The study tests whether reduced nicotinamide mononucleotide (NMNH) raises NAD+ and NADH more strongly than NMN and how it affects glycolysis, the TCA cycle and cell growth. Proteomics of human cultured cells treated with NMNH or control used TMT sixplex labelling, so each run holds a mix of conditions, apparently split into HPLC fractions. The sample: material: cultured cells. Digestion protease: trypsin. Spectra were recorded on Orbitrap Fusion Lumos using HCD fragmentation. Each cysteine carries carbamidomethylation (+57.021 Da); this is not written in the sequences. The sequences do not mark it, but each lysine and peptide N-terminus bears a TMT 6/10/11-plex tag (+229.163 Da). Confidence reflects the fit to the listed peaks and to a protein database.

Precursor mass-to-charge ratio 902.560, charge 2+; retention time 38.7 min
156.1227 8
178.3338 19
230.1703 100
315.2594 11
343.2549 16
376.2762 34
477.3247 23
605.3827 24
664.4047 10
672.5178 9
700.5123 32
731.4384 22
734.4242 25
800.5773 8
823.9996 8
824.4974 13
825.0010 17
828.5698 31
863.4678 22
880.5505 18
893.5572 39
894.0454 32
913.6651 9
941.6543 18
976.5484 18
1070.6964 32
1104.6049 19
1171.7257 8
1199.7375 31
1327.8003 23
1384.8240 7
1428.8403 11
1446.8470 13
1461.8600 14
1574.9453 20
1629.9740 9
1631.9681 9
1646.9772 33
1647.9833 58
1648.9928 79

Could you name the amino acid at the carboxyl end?
K (lysine).

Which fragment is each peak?
376.28: y1, 477.32: y2, 605.38: y3, 734.42: y4, 863.47: y5, 976.55: y6, 1104.60: y7, 1461.86: y8, 731.44: y8++, 343.25: b1, 700.51: b2, 828.57: b3, 941.65: b4, 1070.70: b5, 1199.74: b6, 1327.80: b7, 664.40: b7++, 1428.84: b8, 315.26: a1, 672.52: a2, 800.58: a3, 913.67: a4, 893.56: prec-H2O++, 894.05: prec-NH3++, 230.17: cleaved tag

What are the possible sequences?
* LKQIEEQTK [very high]